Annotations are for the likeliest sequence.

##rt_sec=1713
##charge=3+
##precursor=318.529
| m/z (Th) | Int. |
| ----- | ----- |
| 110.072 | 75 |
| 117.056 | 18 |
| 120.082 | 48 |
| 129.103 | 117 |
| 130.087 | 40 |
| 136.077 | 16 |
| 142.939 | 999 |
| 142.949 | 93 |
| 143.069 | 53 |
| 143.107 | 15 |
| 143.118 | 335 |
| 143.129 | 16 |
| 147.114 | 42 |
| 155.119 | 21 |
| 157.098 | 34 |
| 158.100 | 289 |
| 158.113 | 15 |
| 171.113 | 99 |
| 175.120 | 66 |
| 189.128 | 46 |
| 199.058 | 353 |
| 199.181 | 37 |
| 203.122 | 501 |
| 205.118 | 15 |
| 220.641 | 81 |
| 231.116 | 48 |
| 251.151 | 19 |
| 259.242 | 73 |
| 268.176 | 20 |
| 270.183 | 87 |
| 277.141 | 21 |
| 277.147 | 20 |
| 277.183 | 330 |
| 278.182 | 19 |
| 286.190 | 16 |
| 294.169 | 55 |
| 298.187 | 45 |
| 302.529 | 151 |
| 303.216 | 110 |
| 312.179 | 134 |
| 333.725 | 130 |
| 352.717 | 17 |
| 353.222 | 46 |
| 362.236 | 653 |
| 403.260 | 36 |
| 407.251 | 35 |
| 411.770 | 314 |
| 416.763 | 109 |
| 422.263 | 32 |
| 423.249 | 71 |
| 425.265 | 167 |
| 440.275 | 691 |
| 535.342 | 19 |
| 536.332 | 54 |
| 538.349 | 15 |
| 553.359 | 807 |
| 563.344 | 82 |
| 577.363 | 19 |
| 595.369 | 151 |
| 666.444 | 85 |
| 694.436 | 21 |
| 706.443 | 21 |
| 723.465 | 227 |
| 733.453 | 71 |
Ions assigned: 147.114 y1, 303.216 y2, 440.275 y3, 220.641 y3 2+, 553.359 y4, 277.183 y4 2+, 666.444 y5, 333.725 y5 2+, 723.465 y6, 362.236 y6 2+, 411.770 y7 2+, 231.116 b2, 129.103 y1-H2O, 130.087 y1-NH3, 286.190 y2-NH3, 422.263 y3-H2O, 423.249 y3-NH3, 536.332 y4-NH3, 706.443 y6-NH3, 403.260 y7-NH3 2+, 203.122 a2, 143.118 internal GI-CO, 157.098 internal VG, 171.113 internal GI, 251.151 internal IH, 270.183 internal VGI, 294.169 internal HR, 407.251 internal IHR, 110.072 imm. H
Peptide call: MVGIIHRK (99%)
Molecular formula: C42H76N14O9S
Share of listed intensity explained: 61%
Protein: Pre-B-cell leukemia transcription factor 3 (PBX3, P40426)
Species: Homo sapiens
Order taken from the database: none

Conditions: The sample analysed here came from Homo sapiens. Enzyme: trypsin. Fragmented by HCD.